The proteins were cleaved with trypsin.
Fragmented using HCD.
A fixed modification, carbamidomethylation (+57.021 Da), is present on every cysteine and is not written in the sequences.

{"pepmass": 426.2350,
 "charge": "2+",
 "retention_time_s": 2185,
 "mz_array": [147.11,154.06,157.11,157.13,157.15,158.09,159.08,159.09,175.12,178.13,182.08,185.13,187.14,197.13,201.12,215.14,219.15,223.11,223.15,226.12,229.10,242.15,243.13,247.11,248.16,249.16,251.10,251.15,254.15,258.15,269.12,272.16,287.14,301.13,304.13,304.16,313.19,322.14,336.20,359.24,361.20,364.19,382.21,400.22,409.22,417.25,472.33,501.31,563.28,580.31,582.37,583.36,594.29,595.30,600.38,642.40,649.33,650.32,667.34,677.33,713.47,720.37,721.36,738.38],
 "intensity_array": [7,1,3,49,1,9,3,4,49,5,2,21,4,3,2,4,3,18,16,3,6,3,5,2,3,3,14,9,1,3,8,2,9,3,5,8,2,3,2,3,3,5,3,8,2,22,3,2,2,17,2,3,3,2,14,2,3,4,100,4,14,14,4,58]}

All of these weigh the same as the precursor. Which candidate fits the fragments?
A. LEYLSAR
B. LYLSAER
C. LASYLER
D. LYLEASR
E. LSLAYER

C

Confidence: 0.99
Ion assignments: y5+ at 667.34, y6+ at 738.38, y1+ at 175.12, a2+ at 157.13, y3+ at 417.25, b2+ at 185.13, int. SY-CO at 223.11, y4+ at 580.31, y6-H2O+ at 720.37, int. SY at 251.10, y2-NH3+ at 287.14, y1-NH3+ at 158.09, y2+ at 304.16, y3-NH3+ at 400.22, int. SYL at 364.19, int. ASY-H2O at 304.13, int. LE at 243.13, y5-NH3+ at 650.32, int. LE-CO at 215.14, int. AS at 159.08, y5-H2O+ at 649.33, y1-H2O+ at 157.11, int. ASY at 322.14, b3+ at 272.16, y4-NH3+ at 563.28, b3-H2O+ at 254.15